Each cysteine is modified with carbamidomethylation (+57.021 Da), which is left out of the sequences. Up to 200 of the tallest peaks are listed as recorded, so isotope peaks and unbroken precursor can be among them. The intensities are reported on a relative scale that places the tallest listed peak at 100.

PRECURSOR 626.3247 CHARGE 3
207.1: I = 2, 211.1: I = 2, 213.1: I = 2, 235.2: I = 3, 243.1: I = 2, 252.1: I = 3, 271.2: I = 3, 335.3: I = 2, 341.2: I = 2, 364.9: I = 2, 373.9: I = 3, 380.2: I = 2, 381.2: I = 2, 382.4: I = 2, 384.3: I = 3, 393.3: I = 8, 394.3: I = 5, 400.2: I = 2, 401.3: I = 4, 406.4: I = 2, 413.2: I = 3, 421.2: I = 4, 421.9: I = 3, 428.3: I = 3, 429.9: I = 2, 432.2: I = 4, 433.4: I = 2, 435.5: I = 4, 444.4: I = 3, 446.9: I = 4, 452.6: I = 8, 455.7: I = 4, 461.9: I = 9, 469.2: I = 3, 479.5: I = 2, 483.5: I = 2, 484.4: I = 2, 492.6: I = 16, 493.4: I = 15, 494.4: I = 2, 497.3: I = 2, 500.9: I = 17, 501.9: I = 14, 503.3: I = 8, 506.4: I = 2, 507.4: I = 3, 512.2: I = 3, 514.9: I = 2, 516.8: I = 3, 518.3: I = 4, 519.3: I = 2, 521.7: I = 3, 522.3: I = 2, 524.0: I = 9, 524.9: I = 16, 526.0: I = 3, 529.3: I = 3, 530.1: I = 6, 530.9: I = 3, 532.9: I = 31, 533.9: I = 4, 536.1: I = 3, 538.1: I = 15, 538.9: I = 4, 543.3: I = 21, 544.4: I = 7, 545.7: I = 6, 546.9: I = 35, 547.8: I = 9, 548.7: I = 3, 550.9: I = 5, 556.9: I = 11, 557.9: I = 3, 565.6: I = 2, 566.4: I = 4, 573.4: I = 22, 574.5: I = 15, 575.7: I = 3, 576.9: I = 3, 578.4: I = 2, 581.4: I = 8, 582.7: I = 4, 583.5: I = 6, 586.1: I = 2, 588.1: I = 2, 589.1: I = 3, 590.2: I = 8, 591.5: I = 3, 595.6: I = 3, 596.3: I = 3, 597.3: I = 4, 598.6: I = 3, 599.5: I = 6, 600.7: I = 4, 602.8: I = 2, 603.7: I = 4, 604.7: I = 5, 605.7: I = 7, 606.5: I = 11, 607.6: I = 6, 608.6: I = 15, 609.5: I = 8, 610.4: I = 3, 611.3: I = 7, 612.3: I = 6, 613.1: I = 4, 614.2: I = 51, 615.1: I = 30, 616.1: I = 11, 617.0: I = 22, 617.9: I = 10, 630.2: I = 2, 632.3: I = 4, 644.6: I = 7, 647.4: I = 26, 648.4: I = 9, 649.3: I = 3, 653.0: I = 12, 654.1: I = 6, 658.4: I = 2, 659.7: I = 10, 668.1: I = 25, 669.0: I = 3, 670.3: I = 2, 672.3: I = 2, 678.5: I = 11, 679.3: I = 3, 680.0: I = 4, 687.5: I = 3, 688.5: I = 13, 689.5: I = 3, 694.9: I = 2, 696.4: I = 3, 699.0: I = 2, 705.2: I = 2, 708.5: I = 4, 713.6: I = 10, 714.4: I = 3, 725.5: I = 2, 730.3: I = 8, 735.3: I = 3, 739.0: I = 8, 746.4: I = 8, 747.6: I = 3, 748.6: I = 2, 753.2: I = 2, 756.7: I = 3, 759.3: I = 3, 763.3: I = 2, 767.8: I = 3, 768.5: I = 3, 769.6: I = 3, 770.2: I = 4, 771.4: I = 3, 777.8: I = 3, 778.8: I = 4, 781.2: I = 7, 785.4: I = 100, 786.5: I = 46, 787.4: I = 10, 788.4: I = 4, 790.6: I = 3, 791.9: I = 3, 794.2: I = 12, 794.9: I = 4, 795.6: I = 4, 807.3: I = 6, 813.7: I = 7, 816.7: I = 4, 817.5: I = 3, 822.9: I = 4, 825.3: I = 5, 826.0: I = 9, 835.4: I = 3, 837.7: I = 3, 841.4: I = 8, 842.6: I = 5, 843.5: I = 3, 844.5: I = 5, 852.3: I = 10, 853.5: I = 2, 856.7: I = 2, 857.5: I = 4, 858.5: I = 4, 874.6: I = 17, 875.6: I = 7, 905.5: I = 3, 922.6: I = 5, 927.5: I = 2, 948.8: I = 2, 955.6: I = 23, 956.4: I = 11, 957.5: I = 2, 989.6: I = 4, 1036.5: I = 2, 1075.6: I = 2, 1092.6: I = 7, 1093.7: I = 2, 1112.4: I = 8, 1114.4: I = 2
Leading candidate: ARAEDAVGANHPDATIIR, 99%
Elemental formula: C78H129N27O27; Matched intensity: 33%; Cleavages seen: 11 of 17; Taxon: Trypanosoma brucei; Neutral mass: 1875.952 Da
Assignments: 393.3 is y(7)^2, 401.3 is y(3), 428.3 is b(4), 461.9 is y(8)^2, 543.3 is b(5), 544.4 is b(5) iso1, 546.9 is b(11)^2, 573.4 is y(5), 614.2 is b(6), 653.0 is b(13)^2, 668.1 is y(13)^2, 688.5 is y(6), 689.5 is y(6) iso1, 713.6 is b(7), 785.4 is y(7), 786.5 is y(7) iso1, 841.4 is b(9), 842.6 is b(9) iso1, 852.3 is b(17)^2, 922.6 is y(8), 955.6 is b(10), 956.4 is b(10) iso1, 1092.6 is b(11), 1093.7 is b(11) iso1

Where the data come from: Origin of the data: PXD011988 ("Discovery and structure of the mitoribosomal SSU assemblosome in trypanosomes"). The sample derives from Trypanosoma brucei brucei TREU927. Recorded for this sample: strain: TREU927; material: affinity-purified mitoribosomal small subunit assembly intermediate. The protein sample was treated with trypsin for digestion. For these measurements the instrument was LTQ Orbitrap Elite. Fragments were measured at unit resolution, so match them within 0.5 m/z.